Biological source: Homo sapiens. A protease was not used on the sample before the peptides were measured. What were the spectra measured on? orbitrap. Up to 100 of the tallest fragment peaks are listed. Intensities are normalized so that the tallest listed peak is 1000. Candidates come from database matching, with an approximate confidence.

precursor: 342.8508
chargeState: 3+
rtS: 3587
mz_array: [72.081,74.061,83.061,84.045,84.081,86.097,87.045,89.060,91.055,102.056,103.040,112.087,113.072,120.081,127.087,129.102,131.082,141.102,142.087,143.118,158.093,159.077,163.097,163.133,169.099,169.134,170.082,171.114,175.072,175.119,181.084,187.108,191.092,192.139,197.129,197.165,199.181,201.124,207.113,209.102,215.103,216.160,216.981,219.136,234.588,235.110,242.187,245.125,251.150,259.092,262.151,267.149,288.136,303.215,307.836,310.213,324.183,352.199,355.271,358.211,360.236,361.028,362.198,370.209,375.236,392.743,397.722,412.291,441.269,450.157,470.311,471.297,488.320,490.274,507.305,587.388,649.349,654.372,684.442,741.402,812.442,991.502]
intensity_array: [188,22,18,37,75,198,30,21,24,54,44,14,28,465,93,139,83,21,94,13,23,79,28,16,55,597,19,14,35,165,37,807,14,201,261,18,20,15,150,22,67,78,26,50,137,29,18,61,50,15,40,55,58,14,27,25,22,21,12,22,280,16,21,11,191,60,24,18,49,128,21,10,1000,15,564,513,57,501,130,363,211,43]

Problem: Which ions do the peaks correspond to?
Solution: 175.119 y1+ +R, 303.215 y2+ +K, 360.236 y3+ +G, 507.305 y4+ +F, 654.372 y5+ +F, 741.402 y6+ +S, 812.442 y7+ +A, 215.103 b2+ +DV, 158.093 y1-NH3+, 490.274 y4-NH3+, 362.198 y6-H2O++, 397.722 y7-H2O++, 187.108 a2+, 72.081 immonium V, 84.081 immonium K-NH3, 112.087 immonium R-NH3, 120.081 immonium F

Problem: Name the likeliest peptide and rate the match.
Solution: DVASFFGKR, 0.99

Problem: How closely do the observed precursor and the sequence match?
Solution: Error in ppm: +1.1 (calculated m/z 342.8504).

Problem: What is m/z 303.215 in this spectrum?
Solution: The annotation at m/z 303.215 is y2+, which stands for the last 2 residues (KR), charge 1+.

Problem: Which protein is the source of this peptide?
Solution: Activity-dependent neuroprotector homeobox protein 2 (ADNP2, Q6IQ32), residues 1086 to 1094.

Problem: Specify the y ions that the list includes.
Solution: y1, y2, y3, y4, y5, y6 and y7.